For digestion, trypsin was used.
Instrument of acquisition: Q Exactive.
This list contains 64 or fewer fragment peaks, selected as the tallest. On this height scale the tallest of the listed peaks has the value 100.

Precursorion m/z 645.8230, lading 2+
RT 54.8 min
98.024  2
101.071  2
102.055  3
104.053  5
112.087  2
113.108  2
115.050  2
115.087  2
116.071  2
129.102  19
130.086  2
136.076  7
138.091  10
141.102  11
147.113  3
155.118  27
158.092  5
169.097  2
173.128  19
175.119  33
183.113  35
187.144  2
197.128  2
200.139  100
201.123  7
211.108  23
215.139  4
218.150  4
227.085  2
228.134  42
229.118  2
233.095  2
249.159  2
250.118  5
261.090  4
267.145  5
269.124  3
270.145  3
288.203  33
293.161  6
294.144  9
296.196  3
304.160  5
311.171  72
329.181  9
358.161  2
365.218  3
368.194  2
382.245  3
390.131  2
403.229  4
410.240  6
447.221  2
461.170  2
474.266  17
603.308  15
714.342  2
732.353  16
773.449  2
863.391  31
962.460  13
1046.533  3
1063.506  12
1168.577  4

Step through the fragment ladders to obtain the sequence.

Precursor (2+) at m/z 645.8230: neutral mass 1289.631 Da.

y-ion series, C-terminus onward, starting at 19.018 (water plus a proton):
y1 175.119: +156.101 = R
y2 304.160: +129.041 = E
y3 403.229: +99.069 = V
y4 474.266: +71.037 = A
y5 603.308: +129.042 = E
y6 732.353: +129.045 = E
y7 863.391: +131.038 = M
y8 962.460: +99.069 = V
y9 1063.506: +101.046 = T
The whole peptide (MH+) lies 227.13 above the last y ion, matching tentatively A + R, or L/I + N, or Q + V, order unknown

b series from the N-terminal end, starting value H+ (1.007):
b2 228.134: +227.127 = tentatively A + R, or L/I + N, or Q + V, order unknown
b3 329.181: +101.047 = T

The steps fix <227.127>TVMEEAVER, where a mass stands for residues that they leave open.

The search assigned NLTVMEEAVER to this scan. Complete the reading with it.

227.127: NL, 227.127 by calculation
The whole peptide comes to 1289.629 Da, against 1289.631 measured.

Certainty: near certain, 99%
Explained peaks:
| m/z | ion |
|---|---|
| 102.055 | Imm-E |
| 104.053 | Imm-M |
| 112.087 | Imm-R-NH3 |
| 158.092 | y1-NH3 |
| 173.128 | internal TV-CO |
| 175.119 | y1 |
| 183.113 | internal TV-H2O |
| 187.144 | internal LT-CO |
| 197.128 | internal LT-H2O |
| 200.139 | a2 |
| 201.123 | internal TV |
| 211.108 | b2-NH3 |
| 215.139 | internal LT |
| 228.134 | b2 |
| 229.118 | internal VE |
| 233.095 | internal ME-CO |
| 261.090 | internal ME |
| 304.160 | y2 |
| 311.171 | b3-H2O |
| 329.181 | b3 |
| 390.131 | internal MEE |
| 403.229 | y3 |
| 410.240 | b4-H2O |
| 461.170 | internal MEEA |
| 474.266 | y4 |
| 603.308 | y5 |
| 714.342 | y6-H2O |
| 732.353 | y6 |
| 863.391 | y7 |
| 962.460 | y8 |
| 1063.506 | y9 |